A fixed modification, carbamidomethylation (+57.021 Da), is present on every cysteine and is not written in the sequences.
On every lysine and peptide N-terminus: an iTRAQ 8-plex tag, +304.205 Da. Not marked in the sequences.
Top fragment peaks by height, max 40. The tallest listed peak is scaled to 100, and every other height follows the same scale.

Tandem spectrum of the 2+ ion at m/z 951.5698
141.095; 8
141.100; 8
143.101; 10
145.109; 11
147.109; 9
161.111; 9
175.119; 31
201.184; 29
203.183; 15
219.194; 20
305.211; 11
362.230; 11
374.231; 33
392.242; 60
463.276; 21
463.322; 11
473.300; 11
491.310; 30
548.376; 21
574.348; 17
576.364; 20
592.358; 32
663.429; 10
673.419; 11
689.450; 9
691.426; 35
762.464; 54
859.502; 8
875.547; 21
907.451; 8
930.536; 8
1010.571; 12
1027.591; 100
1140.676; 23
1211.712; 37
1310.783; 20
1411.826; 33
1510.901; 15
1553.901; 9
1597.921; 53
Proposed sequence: SVTVAIPAGTTLGVVGR (confidence 0.99)
PTMs: only the fixed ones; Molecular formula: C77[13C]7H148N23[15N]O25; Calculated monoisotopic mass: 1901.1253 Da; Mass error: -0.1 ppm; Matched intensity: 67%; Bond coverage: 9 of 16; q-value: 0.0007; Organism: Phaeodactylum tricornutum; Order not shown by the fragments: G9-G16
Fragment assignments:
175.119: y1
859.502: y9
930.536: y10
1027.591: y11
1140.676: y12
1211.712: y13
1310.783: y14
1411.826: y15
1510.901: y16
392.242: b1
491.310: b2
592.358: b3
691.426: b4
762.464: b5
875.547: b6
1010.571: y11-NH3
473.300: b2-H2O
574.348: b3-H2O
673.419: b4-H2O
1553.901: b14-H2O
463.322: a2
663.429: a4
305.211: tag ion

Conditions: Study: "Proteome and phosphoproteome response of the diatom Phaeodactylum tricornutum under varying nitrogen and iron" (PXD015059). Material from Phaeodactylum tricornutum was analysed. Sample details: material: cells. Protease used: trypsin. Which instrument? LTQ Orbitrap Velos.